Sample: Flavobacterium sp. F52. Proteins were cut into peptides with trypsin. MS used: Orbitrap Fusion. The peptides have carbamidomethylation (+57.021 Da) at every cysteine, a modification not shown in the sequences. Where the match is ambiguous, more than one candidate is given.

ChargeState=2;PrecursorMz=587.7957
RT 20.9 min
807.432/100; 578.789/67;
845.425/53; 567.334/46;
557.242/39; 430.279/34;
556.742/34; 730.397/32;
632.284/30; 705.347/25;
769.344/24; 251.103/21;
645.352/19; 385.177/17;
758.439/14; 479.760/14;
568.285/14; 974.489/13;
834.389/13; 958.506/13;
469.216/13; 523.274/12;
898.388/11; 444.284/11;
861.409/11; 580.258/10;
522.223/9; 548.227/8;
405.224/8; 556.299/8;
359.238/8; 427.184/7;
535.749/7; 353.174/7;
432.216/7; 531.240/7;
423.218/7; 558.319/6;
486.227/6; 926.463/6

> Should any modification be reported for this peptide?
None to report.

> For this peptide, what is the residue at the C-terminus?
R, arginine.

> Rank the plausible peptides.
{"ESIDYHAALR": "confident"}

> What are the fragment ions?
- y3, 359.238
- y7²⁺, 423.218
- b4-H2O, 427.184
- y4, 430.279
- y8²⁺, 479.760
- y9²⁺, 523.274
- y5, 567.334
- parent-H2O²⁺, 578.789
- y6, 730.397
- y7, 845.425
- y8, 958.506

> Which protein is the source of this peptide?
DNA recombination protein RmuC (rmuC, A0AA94JQI6, Flavobacterium columnare), residues 166 to 175 (other genes whose proteins hold it: 4).